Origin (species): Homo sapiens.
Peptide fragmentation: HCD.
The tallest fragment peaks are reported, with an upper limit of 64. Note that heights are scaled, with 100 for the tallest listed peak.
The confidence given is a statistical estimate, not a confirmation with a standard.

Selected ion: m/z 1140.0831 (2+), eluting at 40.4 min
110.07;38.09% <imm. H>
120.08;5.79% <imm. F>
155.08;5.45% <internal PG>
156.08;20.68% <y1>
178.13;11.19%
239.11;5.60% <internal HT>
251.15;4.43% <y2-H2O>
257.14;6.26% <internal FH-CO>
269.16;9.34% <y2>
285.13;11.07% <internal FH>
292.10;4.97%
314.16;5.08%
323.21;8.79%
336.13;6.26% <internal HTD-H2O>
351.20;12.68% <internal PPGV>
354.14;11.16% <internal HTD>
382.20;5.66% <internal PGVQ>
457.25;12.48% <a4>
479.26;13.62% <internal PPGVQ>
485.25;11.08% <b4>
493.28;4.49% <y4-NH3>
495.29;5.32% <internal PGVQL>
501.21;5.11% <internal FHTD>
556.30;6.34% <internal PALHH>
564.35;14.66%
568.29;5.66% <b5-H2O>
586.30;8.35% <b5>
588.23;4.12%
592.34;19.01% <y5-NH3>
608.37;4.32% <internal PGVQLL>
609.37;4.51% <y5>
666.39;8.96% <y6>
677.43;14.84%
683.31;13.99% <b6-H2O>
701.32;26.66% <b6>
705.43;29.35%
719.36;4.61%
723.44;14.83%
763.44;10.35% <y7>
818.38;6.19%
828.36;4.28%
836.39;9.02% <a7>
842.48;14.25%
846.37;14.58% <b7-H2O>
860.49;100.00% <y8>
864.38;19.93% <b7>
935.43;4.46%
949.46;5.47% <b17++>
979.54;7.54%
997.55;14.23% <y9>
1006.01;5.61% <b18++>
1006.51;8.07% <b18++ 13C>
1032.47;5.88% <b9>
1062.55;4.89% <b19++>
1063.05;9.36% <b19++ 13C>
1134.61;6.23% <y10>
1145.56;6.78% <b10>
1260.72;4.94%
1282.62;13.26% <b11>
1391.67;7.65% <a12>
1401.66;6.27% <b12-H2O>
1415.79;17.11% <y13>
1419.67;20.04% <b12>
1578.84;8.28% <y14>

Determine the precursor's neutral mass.
2278.152 Da; that is (m/z − 1.00728) times 2.

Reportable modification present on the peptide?
The answer is no.

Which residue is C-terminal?
H, histidine.

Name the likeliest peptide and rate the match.
LSFHTDYPALHHPPGVQLLH (99%)

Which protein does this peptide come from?
Gamma-butyrobetaine dioxygenase (BBOX1, O75936), residues 199 to 218.

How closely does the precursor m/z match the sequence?
By calculation the m/z is 1140.0896, which means an error of -5.7 ppm.